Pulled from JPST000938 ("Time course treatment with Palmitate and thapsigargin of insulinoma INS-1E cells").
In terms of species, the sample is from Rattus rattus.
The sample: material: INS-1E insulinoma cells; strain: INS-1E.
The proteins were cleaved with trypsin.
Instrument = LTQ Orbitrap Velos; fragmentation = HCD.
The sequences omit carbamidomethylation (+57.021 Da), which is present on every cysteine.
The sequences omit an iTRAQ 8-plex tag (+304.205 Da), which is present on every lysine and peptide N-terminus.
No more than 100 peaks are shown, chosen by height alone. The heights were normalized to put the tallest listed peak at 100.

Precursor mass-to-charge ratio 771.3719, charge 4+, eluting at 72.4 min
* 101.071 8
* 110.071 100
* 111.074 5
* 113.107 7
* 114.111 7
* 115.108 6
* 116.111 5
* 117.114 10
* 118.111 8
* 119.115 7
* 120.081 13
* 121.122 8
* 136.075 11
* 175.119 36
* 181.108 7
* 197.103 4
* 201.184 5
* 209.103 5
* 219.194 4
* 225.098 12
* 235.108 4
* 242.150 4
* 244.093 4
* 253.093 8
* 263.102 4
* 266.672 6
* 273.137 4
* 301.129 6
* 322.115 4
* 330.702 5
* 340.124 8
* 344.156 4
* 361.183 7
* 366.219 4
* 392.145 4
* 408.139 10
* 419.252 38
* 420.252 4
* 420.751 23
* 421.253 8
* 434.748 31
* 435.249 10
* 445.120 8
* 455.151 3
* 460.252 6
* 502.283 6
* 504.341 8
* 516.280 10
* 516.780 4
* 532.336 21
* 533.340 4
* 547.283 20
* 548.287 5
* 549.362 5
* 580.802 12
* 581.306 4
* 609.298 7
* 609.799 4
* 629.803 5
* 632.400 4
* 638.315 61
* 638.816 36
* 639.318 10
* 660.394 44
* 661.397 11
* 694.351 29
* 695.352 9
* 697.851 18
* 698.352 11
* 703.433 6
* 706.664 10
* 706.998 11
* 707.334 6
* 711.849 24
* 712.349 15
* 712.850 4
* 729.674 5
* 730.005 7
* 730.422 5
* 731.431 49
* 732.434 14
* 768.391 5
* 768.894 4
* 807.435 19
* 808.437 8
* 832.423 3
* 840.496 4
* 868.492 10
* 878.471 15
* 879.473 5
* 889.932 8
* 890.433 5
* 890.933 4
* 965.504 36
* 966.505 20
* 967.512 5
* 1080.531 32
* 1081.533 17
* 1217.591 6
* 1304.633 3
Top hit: NLQAHYEDFLQDSHDSALFSVADR
Reliability: firm
Formula: C128[13C]7H200N37[15N]O45
Precursor error: -4.9 ppm
Bond coverage: 22 of 23
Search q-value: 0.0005
Source protein: Microtubule-actin cross-linking factor 1 (Macf1, D3ZHV2)
Location: 992-1015
Measured neutral mass: 3081.458 Da
Residues the ladder does not order: A22-D23
Interpreted peaks:
- 101.071: imm(Q)
- 110.071: imm(H)
- 111.074: imm(H) isotope
- 113.107: reporter
- 114.111: reporter
- 115.108: reporter
- 116.111: reporter
- 117.114: reporter
- 118.111: reporter
- 119.115: reporter
- 121.122: reporter
- 136.075: imm(Y)
- 175.119: y1
- 181.108: int. AH-CO
- 197.103: int. SH-CO
- 209.103: int. AH
- 225.098: int. SH
- 235.108: int. FS
- 242.150: int. LQ
- 244.093: int. QD
- 253.093: int. HD
- 263.102: int. DF
- 273.137: int. HY-CO
- 301.129: int. HY
- 322.115: int. DSH-H2O
- 340.124: int. DSH
- 344.156: y3-NH3
- 361.183: y3
- 392.145: int. EDF
- 408.139: int. YED
- 419.252: b1
- 420.252: b1 isotope
- 434.748: b5++
- 435.249: b5++ isotope
- 455.151: int. DSHD
- 460.252: y4
- 504.341: a2
- 516.280: b6++
- 516.780: b6++ isotope
- 532.336: b2
- 533.340: b2 isotope
- 547.283: y5
- 548.287: y5 isotope
- 580.802: b7++
- 581.306: b7++ isotope
- 609.298: y11++
- 609.799: y11++ isotope
- 629.803: b8-NH3++
- 632.400: a3
- 638.315: b8++
- 638.816: b8++ isotope
- 639.318: b8++ 2nd isotope
- 660.394: b3
- 661.397: b3 isotope
- 694.351: y6
- 695.352: y6 isotope
- 703.433: a4
- 706.664: b15+++
- 706.998: b15+++ isotope
- 707.334: b15+++ 2nd isotope
- 711.849: b9++
- 712.349: b9++ isotope
- 712.850: b9++ 2nd isotope
- 731.431: b4
- 732.434: b4 isotope
- 768.391: b10++
- 768.894: b10++ isotope
- 807.435: y7
- 808.437: y7 isotope
- 832.423: b11++
- 840.496: a5
- 868.492: b5
- 878.471: y8
- 879.473: y8 isotope
- 889.932: b12++
- 890.433: b12++ isotope
- 890.933: b12++ 2nd isotope
- 965.504: y9
- 966.505: y9 isotope
- 967.512: y9 2nd isotope
- 1080.531: y10
- 1081.533: y10 isotope
- 1217.591: y11
- 1304.633: y12